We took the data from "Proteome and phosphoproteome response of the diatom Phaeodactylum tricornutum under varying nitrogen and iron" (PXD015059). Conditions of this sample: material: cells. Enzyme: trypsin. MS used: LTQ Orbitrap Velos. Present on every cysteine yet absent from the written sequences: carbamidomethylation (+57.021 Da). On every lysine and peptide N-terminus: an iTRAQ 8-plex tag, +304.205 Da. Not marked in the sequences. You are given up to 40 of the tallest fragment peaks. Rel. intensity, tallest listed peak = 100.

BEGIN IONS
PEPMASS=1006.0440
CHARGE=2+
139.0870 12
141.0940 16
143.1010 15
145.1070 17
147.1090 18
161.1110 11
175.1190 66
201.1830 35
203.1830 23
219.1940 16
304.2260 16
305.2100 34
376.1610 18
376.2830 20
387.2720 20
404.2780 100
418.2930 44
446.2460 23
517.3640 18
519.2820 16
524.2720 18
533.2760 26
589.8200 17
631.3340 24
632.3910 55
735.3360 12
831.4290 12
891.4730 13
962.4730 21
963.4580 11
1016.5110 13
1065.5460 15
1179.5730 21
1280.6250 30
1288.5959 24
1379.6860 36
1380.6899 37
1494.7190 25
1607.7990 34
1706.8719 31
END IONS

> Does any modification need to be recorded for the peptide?
No modifications to list.

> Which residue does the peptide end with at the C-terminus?
R, arginine.

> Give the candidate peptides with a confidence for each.
VLDVTYNASNNELVR
Estimated confidence: 99%
Close rivals: -

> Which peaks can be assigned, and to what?
y1+ = 175.1190, tag ion = 305.2100, a1+ = 376.2830, y3+ = 387.2720, b1+ = 404.2780, b2+ = 517.3640, b3+ = 632.3910, y7+ = 831.4290, y9+ = 1016.5110, y10+ = 1179.5730, y11+ = 1280.6250, y12+ = 1379.6860, y12+ isotope = 1380.6899, y13+ = 1494.7190, y14+ = 1607.7990

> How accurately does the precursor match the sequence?
Error +2.3 ppm vs. calculated m/z 1006.0417.

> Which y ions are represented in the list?
y1, y3, y7, y9, y10, y11, y12, y13 and y14.

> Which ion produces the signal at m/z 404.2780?
m/z 404.2780 = b1+; the first residue (V), charge 1+.

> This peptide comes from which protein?
40S ribosomal protein S8 (PTTT1_LOCUS1845, A0A8J9SD94), residues 78 to 92.